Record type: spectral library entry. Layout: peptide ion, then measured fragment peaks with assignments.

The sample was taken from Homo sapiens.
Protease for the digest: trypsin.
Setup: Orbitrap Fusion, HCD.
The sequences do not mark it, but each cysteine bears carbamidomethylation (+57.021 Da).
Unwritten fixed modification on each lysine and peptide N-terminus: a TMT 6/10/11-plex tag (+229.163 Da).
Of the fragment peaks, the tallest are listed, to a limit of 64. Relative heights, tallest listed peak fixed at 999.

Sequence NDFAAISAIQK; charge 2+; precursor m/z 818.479
{110.071, 124}
{120.081, 57} "imm F"
{136.076, 92}
{159.091, 57}
{173.456, 488}
{173.465, 64}
{175.119, 79}
{188.159, 46}
{230.170, 999} "intact tag"
{248.181, 365}
{276.101, 121}
{316.218, 63} "a1"
{344.213, 159} "b1"
{376.276, 581} "y1"
{459.240, 828} "b2"
{476.778, 51}
{487.306, 78} "y2-NH3"
{490.319, 64}
{504.334, 473} "y2"
{578.315, 63} "a3"
{579.351, 92}
{606.309, 350} "b3"
{614.872, 65}
{617.420, 226} "y3"
{647.336, 65}
{649.346, 84}
{650.394, 78}
{653.389, 79}
{677.346, 505} "b4"
{688.456, 206} "y4"
{720.389, 72} "a5"
{748.383, 647} "b5"
{775.488, 699} "y5"
{786.451, 52}
{794.919, 46}
{796.470, 53}
{809.474, 201} "precursor-H2O(2+)"
{809.971, 488} "precursor-NH3(2+)"
{833.471, 70} "a6"
{861.469, 488} "b6"
{888.572, 338} "y6"
{930.489, 57} "b7-H2O"
{948.499, 302} "b7"
{959.610, 307} "y7"
{1001.522, 180} "b8-H2O"
{1019.536, 278} "b8"
{1030.646, 226} "y8"
{1043.569, 59}
{1084.030, 57}
{1132.619, 297} "b9"
{1148.556, 51}
{1149.660, 88}
{1177.713, 411} "y9"
{1260.682, 113} "b10"
{1261.677, 142} "b10 M+1"
{1278.701, 58}
{1292.743, 145} "y10"
{1406.792, 153}
{1460.810, 55}
{1461.805, 61}
{1463.809, 88}
{1477.828, 250}
{1478.827, 500}
{1480.832, 642}
ID confidence: 99%